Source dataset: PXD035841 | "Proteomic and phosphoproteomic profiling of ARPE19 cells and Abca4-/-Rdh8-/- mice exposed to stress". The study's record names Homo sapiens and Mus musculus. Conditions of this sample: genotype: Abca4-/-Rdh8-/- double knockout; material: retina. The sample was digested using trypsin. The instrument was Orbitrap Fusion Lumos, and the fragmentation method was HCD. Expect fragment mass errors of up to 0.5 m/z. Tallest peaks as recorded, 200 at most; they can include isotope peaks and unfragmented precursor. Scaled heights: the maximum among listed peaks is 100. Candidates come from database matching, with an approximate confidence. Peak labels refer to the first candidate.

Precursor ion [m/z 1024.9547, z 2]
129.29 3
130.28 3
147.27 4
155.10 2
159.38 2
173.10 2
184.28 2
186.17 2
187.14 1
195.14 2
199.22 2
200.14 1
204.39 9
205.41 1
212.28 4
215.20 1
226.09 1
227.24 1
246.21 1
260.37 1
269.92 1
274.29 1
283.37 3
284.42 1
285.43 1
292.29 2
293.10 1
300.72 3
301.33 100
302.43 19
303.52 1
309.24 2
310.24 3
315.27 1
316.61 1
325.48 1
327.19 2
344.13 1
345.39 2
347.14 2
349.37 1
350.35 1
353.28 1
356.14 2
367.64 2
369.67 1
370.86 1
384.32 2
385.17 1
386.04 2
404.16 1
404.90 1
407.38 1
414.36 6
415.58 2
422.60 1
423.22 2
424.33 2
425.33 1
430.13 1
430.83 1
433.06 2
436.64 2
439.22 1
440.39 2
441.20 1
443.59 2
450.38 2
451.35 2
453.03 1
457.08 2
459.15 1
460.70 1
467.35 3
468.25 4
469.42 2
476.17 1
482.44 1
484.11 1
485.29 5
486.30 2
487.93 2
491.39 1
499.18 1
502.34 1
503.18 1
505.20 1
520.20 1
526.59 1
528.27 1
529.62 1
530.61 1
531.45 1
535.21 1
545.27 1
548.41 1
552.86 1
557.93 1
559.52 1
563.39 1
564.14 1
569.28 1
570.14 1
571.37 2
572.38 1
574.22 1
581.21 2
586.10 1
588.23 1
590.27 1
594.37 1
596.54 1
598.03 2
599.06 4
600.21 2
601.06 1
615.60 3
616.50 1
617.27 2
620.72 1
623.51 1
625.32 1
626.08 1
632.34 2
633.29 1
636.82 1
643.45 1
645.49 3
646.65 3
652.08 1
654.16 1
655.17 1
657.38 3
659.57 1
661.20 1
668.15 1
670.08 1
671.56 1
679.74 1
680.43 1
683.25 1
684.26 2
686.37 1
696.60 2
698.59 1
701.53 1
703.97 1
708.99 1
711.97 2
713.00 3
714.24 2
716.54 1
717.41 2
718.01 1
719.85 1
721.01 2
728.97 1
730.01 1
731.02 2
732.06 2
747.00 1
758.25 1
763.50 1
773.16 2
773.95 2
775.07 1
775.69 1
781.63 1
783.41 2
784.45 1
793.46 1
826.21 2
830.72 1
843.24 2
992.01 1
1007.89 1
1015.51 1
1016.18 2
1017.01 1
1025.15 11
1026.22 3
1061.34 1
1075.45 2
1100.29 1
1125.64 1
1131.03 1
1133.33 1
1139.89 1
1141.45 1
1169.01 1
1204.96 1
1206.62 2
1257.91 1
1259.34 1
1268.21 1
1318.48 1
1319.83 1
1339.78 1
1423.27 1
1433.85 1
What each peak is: y1 +K 147.27 | y2 +G 204.39 | y3 +P 301.33 | y4 +I 414.36 | y6 +C(cam)A 645.49 | y12^2 717.41 | b2 +NP 212.28 | b3 +D 327.19 | b5 +GT 485.29 | y1-H2O 129.29 | y3-H2O 283.37 | b3-H2O 309.24 | b3-NH3 310.24 | b5-H2O 467.35 | b5-NH3 468.25 | parent-H2O^2 1016.18
First choice: NPDGTMNLMN(deam)WEC(cam)AIPGK
Estimated confidence: toss-up
Alternatives: NPDGTMNLMNWEC(cam)AIPGK picked at isotope +1 - long shot
Observed mass: 2047.895 Da